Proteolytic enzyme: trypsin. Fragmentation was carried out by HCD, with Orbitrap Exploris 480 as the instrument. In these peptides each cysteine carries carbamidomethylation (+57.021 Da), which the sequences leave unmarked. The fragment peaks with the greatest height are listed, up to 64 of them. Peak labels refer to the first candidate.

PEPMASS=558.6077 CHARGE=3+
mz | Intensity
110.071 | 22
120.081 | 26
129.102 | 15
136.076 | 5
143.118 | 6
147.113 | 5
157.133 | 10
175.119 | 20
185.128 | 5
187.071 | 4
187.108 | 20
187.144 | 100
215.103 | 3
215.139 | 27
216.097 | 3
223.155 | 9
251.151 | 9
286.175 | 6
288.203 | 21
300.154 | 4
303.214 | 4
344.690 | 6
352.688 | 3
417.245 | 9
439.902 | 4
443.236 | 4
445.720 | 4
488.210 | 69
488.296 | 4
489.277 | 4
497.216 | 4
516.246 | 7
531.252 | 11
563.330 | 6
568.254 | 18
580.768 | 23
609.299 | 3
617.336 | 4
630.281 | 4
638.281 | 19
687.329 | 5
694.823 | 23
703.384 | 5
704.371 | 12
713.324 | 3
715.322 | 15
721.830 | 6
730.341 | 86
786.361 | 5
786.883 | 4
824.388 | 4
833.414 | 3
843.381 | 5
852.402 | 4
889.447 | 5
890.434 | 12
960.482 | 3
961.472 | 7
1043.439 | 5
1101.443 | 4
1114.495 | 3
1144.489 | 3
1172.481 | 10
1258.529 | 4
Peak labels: 175.119 y1 | 288.203 y2 | 417.245 y3 | 344.690 y5++ | 516.246 y8++ | 580.768 y9++ | 638.281 y10++ | 694.823 y11++ | 730.341 y12++ | 786.883 y13++ | 215.139 b2 | 286.175 b3 | 1258.529 y10-NH3 | 721.830 y12-NH3++ | 187.144 a2 | 157.133 internal-LA-CO | 185.128 internal-LA | 300.154 internal-ALD
First choice: TLALDENNDRDEIR
P(correct): 99%
Monoisotopic mass: 1672.8016 Da
Mass error: -0.2 ppm
Bonds covered: 10 of 13
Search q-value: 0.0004
Neutral mass: 1672.801 Da
Specificity: one end was not made by the enzyme
Stretches of unproven order: N7-D9, R10-D11